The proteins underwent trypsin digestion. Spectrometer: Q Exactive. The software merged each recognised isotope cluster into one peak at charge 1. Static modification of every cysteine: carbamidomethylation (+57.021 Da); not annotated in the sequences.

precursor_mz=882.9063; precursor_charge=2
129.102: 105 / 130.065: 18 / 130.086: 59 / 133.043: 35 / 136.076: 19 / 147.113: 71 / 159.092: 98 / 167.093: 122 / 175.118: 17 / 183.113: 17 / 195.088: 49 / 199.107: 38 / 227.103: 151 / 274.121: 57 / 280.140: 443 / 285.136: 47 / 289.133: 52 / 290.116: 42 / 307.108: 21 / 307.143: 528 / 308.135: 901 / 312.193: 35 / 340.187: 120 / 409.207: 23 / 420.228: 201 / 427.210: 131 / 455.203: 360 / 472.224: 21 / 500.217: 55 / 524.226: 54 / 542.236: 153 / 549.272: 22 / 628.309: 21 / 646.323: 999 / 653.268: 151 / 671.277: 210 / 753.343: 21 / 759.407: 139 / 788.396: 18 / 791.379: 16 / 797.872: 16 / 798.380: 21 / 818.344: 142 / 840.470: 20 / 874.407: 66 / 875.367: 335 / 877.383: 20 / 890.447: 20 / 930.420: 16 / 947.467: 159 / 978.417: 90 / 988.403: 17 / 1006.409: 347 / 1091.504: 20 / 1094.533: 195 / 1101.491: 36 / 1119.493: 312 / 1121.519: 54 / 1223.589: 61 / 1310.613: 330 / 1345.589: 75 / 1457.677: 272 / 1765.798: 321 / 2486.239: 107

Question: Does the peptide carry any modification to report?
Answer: Yes, as follows: acetylation on the N-terminus.

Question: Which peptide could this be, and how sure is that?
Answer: [+42.0106]-AGHFSEFGMLPEICK (confidence 99%)

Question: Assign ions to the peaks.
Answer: 129.10: y1-H2O, 130.09: y1-NH3, 133.04: imm. C(cam), 147.11: y1, 167.09: int GH-CO, 195.09: int GH, 199.11: int PE-CO, 227.10: int PE, 274.12: int IC, 280.14: a3, 285.14: int HF, 289.13: y2-H2O, 290.12: y2-NH3, 307.14: y2, 308.14: b3, 340.19: int LPE, 420.23: y3, 427.21: a4, 455.20: b4, 500.22: int PEIC, 524.23: b5-H2O, 542.24: b5, 549.27: y4, 628.31: y5-H2O, 646.32: y5, 653.27: b6-H2O, 671.28: b6, 759.41: y6, 797.87: y13^2+, 798.38: y13^2+ isotope, 818.34: b7, 875.37: b8, 890.45: y7, 947.47: y8, 978.42: a9, 988.40: b9-H2O, 1006.41: b9, 1091.50: a10, 1094.53: y9, 1101.49: b10-H2O, 1119.49: b10, 1223.59: y10, 1310.61: y11, 1345.59: b12, 1457.68: y12

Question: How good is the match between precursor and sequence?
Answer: Calculated m/z 882.9078 implies an error of -1.7 ppm.

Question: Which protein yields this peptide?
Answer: ATP-dependent RNA helicase (NEMVEDRAFT_v1g199320, A7RMK9), residues 2 to 16.